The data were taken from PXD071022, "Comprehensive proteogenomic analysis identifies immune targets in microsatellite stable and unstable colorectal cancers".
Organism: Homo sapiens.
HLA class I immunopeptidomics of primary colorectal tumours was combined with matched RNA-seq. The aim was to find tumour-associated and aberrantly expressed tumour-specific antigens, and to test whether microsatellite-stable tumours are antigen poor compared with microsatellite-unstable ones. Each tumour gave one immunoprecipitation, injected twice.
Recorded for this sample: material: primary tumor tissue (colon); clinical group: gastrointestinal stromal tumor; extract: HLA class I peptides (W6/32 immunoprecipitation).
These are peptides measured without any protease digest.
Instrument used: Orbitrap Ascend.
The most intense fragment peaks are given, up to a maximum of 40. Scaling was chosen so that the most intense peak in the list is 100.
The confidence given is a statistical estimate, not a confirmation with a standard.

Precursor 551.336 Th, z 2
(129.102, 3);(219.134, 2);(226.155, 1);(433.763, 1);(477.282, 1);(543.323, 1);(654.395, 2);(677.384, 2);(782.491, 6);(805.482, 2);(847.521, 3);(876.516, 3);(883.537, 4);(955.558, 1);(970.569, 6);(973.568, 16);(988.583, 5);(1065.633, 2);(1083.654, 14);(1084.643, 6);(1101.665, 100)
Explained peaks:
mz,ion
219.13,y(2)+
226.16,b(2)+
433.76,b(8)-NH3++
654.40,b(6)+
677.38,y(6)+
782.49,b(7)+
805.48,y(7)+
876.52,y(8)+
883.54,b(8)+
955.56,y(9)-H2O+
970.57,b(9)+
973.57,y(9)+
1101.67,p+
Suggested sequence: KPAKTQKTSL
Reliability: 0.99
Modified residues: none
Theoretical neutral mass: 1100.6554 Da
Intensity explained: 81%
Bonds covered: 8 of 9
Protein: Regulator of G-protein signaling 5 (RGS5, O15539)
Position in protein: 46-55
Taxon: Homo sapiens
Stretches of unproven order: T5-Q6